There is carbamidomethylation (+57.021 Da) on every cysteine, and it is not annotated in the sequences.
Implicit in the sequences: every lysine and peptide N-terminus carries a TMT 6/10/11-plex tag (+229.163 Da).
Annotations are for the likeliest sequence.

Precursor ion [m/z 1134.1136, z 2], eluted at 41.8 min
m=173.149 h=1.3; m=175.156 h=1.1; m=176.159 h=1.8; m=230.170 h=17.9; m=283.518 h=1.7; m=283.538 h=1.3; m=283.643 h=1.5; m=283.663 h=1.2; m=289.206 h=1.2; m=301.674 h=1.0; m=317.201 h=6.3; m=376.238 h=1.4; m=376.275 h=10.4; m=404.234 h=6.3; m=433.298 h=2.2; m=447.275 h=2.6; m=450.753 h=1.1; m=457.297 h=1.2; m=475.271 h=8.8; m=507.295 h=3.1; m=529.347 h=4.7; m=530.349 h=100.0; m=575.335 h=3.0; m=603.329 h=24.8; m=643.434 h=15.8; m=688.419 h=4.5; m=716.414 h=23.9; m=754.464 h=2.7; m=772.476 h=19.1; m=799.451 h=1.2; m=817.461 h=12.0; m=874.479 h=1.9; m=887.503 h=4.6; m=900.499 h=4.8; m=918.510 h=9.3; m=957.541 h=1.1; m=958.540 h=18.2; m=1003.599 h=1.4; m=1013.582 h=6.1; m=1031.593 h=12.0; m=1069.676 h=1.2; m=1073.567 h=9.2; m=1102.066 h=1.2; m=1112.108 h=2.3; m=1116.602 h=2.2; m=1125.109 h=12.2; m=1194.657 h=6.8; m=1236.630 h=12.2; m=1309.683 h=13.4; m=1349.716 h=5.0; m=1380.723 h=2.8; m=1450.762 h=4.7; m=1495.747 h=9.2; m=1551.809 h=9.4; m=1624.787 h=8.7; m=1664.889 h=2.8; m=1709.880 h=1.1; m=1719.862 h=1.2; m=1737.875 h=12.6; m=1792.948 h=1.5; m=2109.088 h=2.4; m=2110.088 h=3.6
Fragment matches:
230.170: intact tag
289.206: a1
317.201: b1
376.238: a2
376.275: y1
404.234: b2
433.298: y2
447.275: a3
475.271: b3
530.349: y3
575.335: a4
603.329: b4
643.434: y4
688.419: a5
716.414: b5
754.464: y5-H2O
772.476: y5
799.451: b6-H2O
817.461: b6
887.503: y6
900.499: b7-H2O
918.510: b7
958.540: y7
1003.599: a8
1013.582: b8-H2O
1031.593: b8
1073.567: y8
1125.109: precursor-H2O²⁺
1194.657: b9
1236.630: y9
1309.683: b10
1349.716: y10
1380.723: b11
1450.762: y11
1495.747: b12
1551.809: y12
1624.787: b13
1664.889: y13
1709.880: a14
1719.862: b14-H2O
1737.875: b14
1792.948: y14
Candidates, best first: {"SSAQITTLYDADELPGK": "99%"}
Modifications: only the fixed ones
Elemental formula: C94[13C]8H165N21[15N]2O34
Theoretical neutral mass: 2266.2098 Da
Precursor error: +1.2 ppm
Explained intensity: 92%
Cleavages seen: 16 of 16
Residues the ladder does not order: none

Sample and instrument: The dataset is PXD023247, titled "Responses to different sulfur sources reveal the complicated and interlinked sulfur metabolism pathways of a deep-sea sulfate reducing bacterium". The sample material stems from Oceanidesulfovibrio marinus. Sample conditions: run type: fraction series; strain: CS1; material: cells. The protease used was trypsin. Spectra were acquired by HCD fragmentation; the instrument was Q Exactive Plus.